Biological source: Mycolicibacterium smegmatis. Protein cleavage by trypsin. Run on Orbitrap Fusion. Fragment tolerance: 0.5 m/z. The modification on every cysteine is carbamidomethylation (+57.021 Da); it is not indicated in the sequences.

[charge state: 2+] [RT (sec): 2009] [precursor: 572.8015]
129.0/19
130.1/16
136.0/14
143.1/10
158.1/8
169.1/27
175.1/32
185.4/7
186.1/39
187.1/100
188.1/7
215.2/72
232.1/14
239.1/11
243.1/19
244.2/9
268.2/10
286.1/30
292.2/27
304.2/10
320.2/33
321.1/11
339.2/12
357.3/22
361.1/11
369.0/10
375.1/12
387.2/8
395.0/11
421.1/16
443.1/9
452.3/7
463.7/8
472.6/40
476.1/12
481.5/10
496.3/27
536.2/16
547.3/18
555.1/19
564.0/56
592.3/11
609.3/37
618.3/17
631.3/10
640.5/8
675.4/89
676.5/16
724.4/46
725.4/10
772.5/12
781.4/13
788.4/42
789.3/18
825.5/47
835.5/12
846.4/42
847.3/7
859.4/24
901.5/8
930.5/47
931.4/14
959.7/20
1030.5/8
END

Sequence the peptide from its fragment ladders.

The precursor is at m/z 572.8015, its charge is 2+, and its neutral mass is 1143.588 Da.

Here is the y series, read from the C-terminus and starting from water plus a proton (19.018):
y1 175.1: +156.1 = R
y2 232.1: +57.0 = G
y3 361.1: +129.0 = E
y(n) 547.3: +186.2 = possibly W, or A + D, or E + G, or S + V
y(n) 618.3: +71.0 = A
y(n) 675.4: +57.1 = G
y(n) 788.4: +113.0 = L/I
y(n) 859.4: +71.0 = A
y(n) 930.5: +71.1 = A
MH+ - last y ion: 214.1 = possibly D + V, or L/I + T

For the b series, read from the N-terminus and start from a proton (1.007):
b2 215.2: +214.2 = possibly D + V, or L/I + T
b3 286.1: +70.9 = A
b4 357.3: +71.2 = A

Putting the steps together: (214.2 Da)AALGA(186.2 Da)EGR. This is not a full sequence. L stands for leucine or isoleucine, which have the same mass.

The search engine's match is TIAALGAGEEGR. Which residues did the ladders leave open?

- TI: calculated 214.132, observed 214.2
- GE: calculated 186.064, observed 186.2
The peptide's calculated mass is 1143.588 Da.

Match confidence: confident
Explained peaks: 158.1 [y1-NH3], 175.1 [y1], 187.1 [a2], 215.2 [b2], 232.1 [y2], 268.2 [b3-H2O], 286.1 [b3], 339.2 [b4-H2O], 357.3 [b4], 361.1 [y3], 452.3 [b5-H2O], 547.3 [y5], 564.0 [prec-H2O(2+)], 618.3 [y6], 675.4 [y7], 676.5 [y7 isotope], 788.4 [y8], 789.3 [y8 isotope], 859.4 [y9], 930.5 [y10], 931.4 [y10 isotope]